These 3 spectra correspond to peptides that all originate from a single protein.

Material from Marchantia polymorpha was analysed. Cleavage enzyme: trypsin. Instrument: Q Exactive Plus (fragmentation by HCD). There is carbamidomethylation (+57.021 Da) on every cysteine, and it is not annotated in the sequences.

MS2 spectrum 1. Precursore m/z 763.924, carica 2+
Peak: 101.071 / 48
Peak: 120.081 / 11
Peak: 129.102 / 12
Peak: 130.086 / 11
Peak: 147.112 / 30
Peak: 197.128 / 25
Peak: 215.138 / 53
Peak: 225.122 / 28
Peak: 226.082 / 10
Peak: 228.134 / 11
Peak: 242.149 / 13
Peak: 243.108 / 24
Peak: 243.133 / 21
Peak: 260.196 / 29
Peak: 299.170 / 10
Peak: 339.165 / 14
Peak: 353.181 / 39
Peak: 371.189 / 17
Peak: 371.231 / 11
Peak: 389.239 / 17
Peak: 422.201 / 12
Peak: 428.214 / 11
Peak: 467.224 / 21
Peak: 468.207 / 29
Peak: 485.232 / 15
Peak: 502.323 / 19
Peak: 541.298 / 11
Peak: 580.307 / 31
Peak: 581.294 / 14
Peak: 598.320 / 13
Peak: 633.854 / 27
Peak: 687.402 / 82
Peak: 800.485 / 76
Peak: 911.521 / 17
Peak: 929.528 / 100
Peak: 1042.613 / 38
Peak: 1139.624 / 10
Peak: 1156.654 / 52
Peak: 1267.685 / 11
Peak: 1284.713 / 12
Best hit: ELQNLELGQLEIK
Conf.: secure
Peak assignments: imm. Q = 101.071 | y1-H2O = 129.102 | y1-NH3 = 130.086 | y1 = 147.112 | a2 = 215.138 | b2-H2O = 225.122 | internal NL = 228.134 | internal LQ = 242.149 | internal QN = 243.108 | b2 = 243.133 | y2 = 260.196 | internal LGQ = 299.170 | b3-H2O = 353.181 | b3 = 371.189 | y3-H2O = 371.231 | y3 = 389.239 | internal ELGQ = 428.214 | b4-H2O = 467.224 | b4-NH3 = 468.207 | b4 = 485.232 | y4 = 502.323 | b5-H2O = 580.307 | b5-NH3 = 581.294 | b5 = 598.320 | y11-H2O 2+ = 633.854 | y6 = 687.402 | y7 = 800.485 | y8-H2O = 911.521 | y8 = 929.528 | y9 = 1042.613 | y10-NH3 = 1139.624 | y10 = 1156.654 | y11-NH3 = 1267.685 | y11 = 1284.713

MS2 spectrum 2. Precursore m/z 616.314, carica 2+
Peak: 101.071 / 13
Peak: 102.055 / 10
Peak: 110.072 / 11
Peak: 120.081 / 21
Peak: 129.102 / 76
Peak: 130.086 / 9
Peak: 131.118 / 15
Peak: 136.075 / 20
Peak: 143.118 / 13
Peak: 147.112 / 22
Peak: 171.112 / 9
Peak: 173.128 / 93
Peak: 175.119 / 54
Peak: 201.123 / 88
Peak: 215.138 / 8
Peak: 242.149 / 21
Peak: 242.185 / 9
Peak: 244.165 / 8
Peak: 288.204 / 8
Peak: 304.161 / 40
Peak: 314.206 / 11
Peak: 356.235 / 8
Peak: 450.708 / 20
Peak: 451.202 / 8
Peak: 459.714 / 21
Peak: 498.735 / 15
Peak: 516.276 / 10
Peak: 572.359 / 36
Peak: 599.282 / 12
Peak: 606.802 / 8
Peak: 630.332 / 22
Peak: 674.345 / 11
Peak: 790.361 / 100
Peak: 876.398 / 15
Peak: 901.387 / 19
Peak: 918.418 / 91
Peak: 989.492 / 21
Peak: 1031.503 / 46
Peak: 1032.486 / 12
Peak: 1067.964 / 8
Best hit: SLLQCNNNLR
Conf.: secure
Peak assignments: imm. Q = 101.071 | a2 = 173.128 | y1 = 175.119 | b2 = 201.123 | internal LQ = 242.149 | y2 = 288.204 | b3 = 314.206 | y7-NH3 2+ = 451.202 | y7 2+ = 459.714 | y5 = 630.332 | y6 = 790.361 | y7-NH3 = 901.387 | y7 = 918.418 | y8 = 1031.503

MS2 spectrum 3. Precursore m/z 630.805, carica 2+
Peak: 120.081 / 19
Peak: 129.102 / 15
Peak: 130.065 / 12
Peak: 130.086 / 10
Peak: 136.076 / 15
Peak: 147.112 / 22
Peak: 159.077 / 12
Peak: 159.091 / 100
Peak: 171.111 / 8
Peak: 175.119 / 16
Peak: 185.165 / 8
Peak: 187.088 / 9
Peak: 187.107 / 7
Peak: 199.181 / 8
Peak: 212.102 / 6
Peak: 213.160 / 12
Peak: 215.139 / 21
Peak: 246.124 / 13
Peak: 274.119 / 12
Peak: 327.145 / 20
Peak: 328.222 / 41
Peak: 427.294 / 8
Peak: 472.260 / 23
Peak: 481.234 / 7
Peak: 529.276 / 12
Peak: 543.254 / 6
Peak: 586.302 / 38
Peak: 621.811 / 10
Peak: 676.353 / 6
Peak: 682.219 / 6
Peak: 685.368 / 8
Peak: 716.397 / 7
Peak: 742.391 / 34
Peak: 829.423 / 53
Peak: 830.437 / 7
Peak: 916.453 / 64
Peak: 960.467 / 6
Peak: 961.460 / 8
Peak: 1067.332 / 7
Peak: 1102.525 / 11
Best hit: ASWSSGVGGPPMK
Conf.: secure
Peak assignments: y1-H2O = 129.102 | y1-NH3 = 130.086 | y1 = 147.112 | b2 = 159.077 | imm. W = 159.091 | internal GGP = 212.102 | internal SW-CO = 246.124 | internal SW = 274.119 | b3-H2O = 327.145 | y4 = 472.260 | y5 = 529.276 | y11-NH3 2+ = 543.254 | y6 = 586.302 | y7 = 685.368 | y8 = 742.391 | y9 = 829.423 | y10 = 916.453 | y11 = 1102.525

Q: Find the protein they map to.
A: Protein kinase domain-containing protein (AXG93_2899s1150, A0A176VE64).

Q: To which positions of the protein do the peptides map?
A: ELQNLELGQLEIK (160-172), SLLQCNNNLR (286-295), ASWSSGVGGPPMK (807-819).

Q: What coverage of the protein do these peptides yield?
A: The peptides include 36 of the 909 residues of the protein (4%).